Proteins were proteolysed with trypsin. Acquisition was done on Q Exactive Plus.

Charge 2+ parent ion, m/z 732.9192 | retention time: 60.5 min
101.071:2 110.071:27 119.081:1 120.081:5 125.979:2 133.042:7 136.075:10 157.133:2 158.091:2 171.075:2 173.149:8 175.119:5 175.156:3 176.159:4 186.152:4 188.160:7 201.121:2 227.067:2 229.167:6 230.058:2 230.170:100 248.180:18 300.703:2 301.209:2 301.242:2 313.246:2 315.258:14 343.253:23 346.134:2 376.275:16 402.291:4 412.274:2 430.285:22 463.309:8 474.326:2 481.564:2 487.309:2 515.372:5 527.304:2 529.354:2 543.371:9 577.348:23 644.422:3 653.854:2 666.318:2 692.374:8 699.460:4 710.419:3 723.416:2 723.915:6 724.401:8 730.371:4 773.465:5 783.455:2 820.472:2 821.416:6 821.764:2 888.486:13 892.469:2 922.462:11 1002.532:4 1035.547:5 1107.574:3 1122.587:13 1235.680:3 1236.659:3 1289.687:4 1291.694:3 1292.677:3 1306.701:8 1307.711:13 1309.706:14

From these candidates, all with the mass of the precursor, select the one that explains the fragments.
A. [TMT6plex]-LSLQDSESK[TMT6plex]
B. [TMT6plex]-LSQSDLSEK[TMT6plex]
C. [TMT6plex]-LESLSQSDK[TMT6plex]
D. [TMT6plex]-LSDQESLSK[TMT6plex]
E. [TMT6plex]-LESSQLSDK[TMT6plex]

A

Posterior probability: 0.95
Fragment ions: 376.275 [y1+ +K[TMT6plex]]; 463.309 [y2+ +S]; 922.462 [y6+]; 1035.547 [y7+ +L]; 1122.587 [y8+ +S]; 343.253 [b1+ +[TMT6plex]-L]; 430.285 [b2+ +S]; 543.371 [b3+ +L]; 1002.532 [b7+]; 412.274 [b2-H2O+]; 315.258 [a1+]; 402.291 [a2+]; 515.372 [a3+]; 723.915 [p-H2O++]; 724.401 [p-NH3++]; 101.071 [Q immonium]; 230.170 [intact tag]